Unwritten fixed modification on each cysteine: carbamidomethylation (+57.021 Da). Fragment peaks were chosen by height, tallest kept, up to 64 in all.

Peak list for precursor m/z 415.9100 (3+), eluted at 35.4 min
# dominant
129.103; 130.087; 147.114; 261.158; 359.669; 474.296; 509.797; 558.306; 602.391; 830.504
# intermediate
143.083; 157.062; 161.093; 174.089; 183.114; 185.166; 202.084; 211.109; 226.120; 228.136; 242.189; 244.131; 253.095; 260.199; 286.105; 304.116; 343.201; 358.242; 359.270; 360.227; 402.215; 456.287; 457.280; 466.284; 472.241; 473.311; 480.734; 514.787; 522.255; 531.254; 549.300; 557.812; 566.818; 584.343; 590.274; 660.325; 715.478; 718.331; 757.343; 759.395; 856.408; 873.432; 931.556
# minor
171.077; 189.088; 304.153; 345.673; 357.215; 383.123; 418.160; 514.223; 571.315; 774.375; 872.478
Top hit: LNSTDLKDVIK [firm]
Mods: none | Intensity explained: 64% | Cleavages seen: 10 of 10 | Species: Homo sapiens | Order not shown by the fragments: none
Matched peaks: 129.103 (y1-H2O); 130.087 (y1-NH3); 147.114 (y1); 161.093 (int. ST-CO); 171.077 (int. ST-H2O); 174.089 (int. NS-CO); 189.088 (int. ST); 202.084 (int. NS); 211.109 (b2-NH3); 228.136 (b2); 242.189 (y2-H2O); 244.131 (int. KD); 260.199 (y2); 286.105 (int. STD-H2O); 304.116 (int. STD); 343.201 (int. KDV); 357.215 (int. DLK); 358.242 (y6²⁺); 359.270 (y3); 418.160 (int. NSTD); 456.287 (y4-H2O); 457.280 (y8-H2O²⁺); 466.284 (y8²⁺); 472.241 (int. DLKD); 474.296 (y4); 509.797 (y9²⁺); 514.223 (b5-NH3); 557.812 (y10-H2O²⁺); 558.306 (y10-NH3²⁺); 566.818 (y10²⁺); 602.391 (y5); 715.478 (y6); 830.504 (y7); 931.556 (y8)

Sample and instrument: This sample is of Homo sapiens origin. Peptides were generated by digestion with trypsin. Tandem mass spectra were obtained by HCD.